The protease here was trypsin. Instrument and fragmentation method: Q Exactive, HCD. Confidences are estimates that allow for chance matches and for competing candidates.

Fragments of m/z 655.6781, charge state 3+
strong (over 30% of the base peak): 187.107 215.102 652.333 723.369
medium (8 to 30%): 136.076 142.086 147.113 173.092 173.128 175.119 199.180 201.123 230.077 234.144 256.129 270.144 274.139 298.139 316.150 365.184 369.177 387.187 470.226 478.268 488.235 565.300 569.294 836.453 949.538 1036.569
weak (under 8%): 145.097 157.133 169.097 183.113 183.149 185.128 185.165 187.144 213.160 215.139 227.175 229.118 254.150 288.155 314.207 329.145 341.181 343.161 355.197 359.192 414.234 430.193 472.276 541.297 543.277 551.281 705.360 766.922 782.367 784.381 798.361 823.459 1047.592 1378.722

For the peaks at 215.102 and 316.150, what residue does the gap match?
For a gap of 101.048, the match is threonine (T), with residue mass 101.048.

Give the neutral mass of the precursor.
1964.012 Da [(m/z − 1.00728) × 3].

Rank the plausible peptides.
DVTGTVENISLIAASIM(ox)SK - 98%

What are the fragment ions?
y1+ 147.113
y2+ 234.144
y6+ 652.333
y7+ 723.369
y8+ 836.453
y9+ 949.538
y10+ 1036.569
b2+ 215.102
b3+ 316.150
y7-H2O+ 705.360
b3-H2O+ 298.139
b8-H2O+ 798.361
a2+ 187.107
a3+ 288.155
internal-IA-CO 157.133
internal-VT-CO 173.128
internal-VT-H2O 183.113
internal-IA 185.128
internal-LI-CO 199.180
internal-VT 201.123
internal-LI 227.175
internal-VE 229.118
internal-ISL 314.207
internal-VEN 343.161
internal-VTGT 359.192
internal-GTVE 387.187

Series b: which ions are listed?
b2 and b3.

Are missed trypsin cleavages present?
No missed cleavages.